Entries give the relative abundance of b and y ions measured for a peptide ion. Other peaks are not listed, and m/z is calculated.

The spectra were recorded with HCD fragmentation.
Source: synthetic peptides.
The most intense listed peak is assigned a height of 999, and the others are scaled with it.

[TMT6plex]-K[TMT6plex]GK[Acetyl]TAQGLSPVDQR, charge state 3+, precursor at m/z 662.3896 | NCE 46
```
175.119 | 250 y1
294.218 | 20 b1++
303.178 | 999 y2
322.728 | 20 b2++
407.781 | 150 b3++
418.204 | 20 y3
458.305 | 140 b4++
493.824 | 100 b5++
517.273 | 10 y4
557.853 | 110 b6++
586.364 | 130 b7++
614.326 | 40 y5
642.906 | 10 b8++
644.450 | 20 b2
686.422 | 10 b9++
701.358 | 20 y6
814.555 | 20 b3
915.603 | 20 b4
986.640 | 20 b5
```

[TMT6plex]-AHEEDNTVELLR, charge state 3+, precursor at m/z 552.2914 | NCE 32
```
175.119 | 220 y1
219.637 | 230 b2++
284.158 | 490 b3++
288.203 | 100 y2
301.207 | 130 b1
315.203 | 20 y5++
348.679 | 529 b4++
401.287 | 300 y3
406.193 | 769 b5++
438.266 | 699 b2
463.214 | 599 b6++
513.738 | 290 b7++
530.330 | 999 y4
563.272 | 20 b8++
567.309 | 220 b3
627.794 | 60 b9++
629.398 | 729 y5
696.351 | 120 b4
730.446 | 360 y6
740.878 | 10 b11++
811.378 | 160 b5
844.489 | 270 y7
925.421 | 110 b6
959.516 | 260 y8
1026.469 | 30 b7
1088.558 | 100 y9
1217.601 | 20 y10
```

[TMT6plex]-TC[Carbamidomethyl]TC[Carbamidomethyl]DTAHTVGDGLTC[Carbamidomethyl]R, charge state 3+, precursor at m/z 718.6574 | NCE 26
```
175.119 | 250 y1
331.218 | 90 b1
335.150 | 50 y2
436.197 | 60 y3
491.249 | 110 b2
558.267 | 80 y10++
588.752 | 250 b8++
592.296 | 200 b3
606.303 | 999 y5
639.276 | 200 b9++
644.309 | 40 y12++
688.810 | 20 b10++
717.321 | 20 b11++
721.330 | 110 y6
752.327 | 110 b4
774.835 | 60 b12++
778.351 | 719 y7
803.345 | 70 b13++
867.354 | 769 b5
877.420 | 689 y8
968.401 | 549 b6
978.467 | 809 y9
1039.439 | 949 b7
1115.526 | 150 y10
1176.498 | 20 b8
1186.563 | 50 y11
1287.611 | 20 y12
```

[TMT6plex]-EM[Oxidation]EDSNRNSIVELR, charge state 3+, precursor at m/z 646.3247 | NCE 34
```
175.119 | 280 y1
288.203 | 999 y2
359.213 | 70 b1
417.246 | 40 y3
493.791 | 10 y8++
506.248 | 10 b2
516.314 | 80 y4
550.812 | 20 y9++
554.251 | 20 b7++
594.328 | 619 y10++
629.398 | 20 y5
635.291 | 20 b3
651.842 | 60 y11++
654.788 | 20 b9++
711.330 | 30 b10++
716.430 | 20 y6
750.318 | 60 b4
760.864 | 30 b11++
825.386 | 130 b12++
830.473 | 30 y7
881.928 | 20 b13++
```

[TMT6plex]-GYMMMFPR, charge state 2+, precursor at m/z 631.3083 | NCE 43
```
175.119 | 280 y1
272.172 | 340 y2
287.192 | 180 b1
419.240 | 90 y3
450.255 | 390 b2
550.281 | 80 y4
581.295 | 949 b3
681.321 | 80 y5
712.336 | 999 b4
812.362 | 70 y6
843.376 | 360 b5
975.425 | 40 y7
990.445 | 50 b6
```